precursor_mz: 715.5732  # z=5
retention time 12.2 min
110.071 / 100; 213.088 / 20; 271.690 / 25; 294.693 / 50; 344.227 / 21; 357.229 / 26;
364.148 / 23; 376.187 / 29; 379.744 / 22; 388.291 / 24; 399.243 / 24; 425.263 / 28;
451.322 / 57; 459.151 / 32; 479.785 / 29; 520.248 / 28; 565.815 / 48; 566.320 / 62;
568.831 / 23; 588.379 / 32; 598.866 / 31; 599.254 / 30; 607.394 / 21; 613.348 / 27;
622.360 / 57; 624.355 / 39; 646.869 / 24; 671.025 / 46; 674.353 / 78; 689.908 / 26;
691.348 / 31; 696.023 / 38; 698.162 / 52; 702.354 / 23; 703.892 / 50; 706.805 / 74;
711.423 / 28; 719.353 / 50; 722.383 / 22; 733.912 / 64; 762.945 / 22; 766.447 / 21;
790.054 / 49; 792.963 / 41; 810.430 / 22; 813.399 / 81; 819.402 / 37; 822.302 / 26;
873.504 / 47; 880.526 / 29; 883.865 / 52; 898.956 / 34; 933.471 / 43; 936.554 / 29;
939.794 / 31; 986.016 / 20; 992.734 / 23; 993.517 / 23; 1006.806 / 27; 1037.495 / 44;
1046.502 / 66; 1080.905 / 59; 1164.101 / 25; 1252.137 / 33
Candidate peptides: {"(+304.21)-YIANLGHGLYPDMDPEHVGAFVDAVHK(+304.21)": "90%"}
Elemental formula: C151[13C]14H247N37[15N]4O45S | Calculated monoisotopic mass: 3572.8372 Da | Precursor mass error: -2.1 ppm | Explained intensity: 35% | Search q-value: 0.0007 | Protein match: Uroporphyrinogen decarboxylase (UROD, P06132) | Protein positions: 333-359 | Measured neutral mass: 3572.830 Da | Order taken from the database: Y1-N4, L5-G6, H7-G8, P11-V18, G19-V22
Peak labels: immonium H 110.071; y11-NH3++ 733.912; b8++ 13C 566.320; y1+ 451.322; b9++ 622.360; b10++ 703.892; y2++ 294.693; b8++ 565.815; y5+ 873.504; b16-NH3++ 1037.495; y9++ 624.355; internal PDMD 459.151; y2+ 588.379; b6+ 936.554; internal PEHVG 520.248; b9-H2O++ 613.348; y4++ 379.744; b4+ 766.447; y3++ 344.227

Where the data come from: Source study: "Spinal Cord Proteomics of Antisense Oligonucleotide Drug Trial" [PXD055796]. Species sampled: Homo sapiens. Sample conditions: run type: fraction series; material: spinal cord tissue; extract: high-pH reversed-phase peptide fraction; fraction: 05. Protein digestion was performed with trypsin. Spectra were acquired by HCD fragmentation; the instrument was Orbitrap Astral.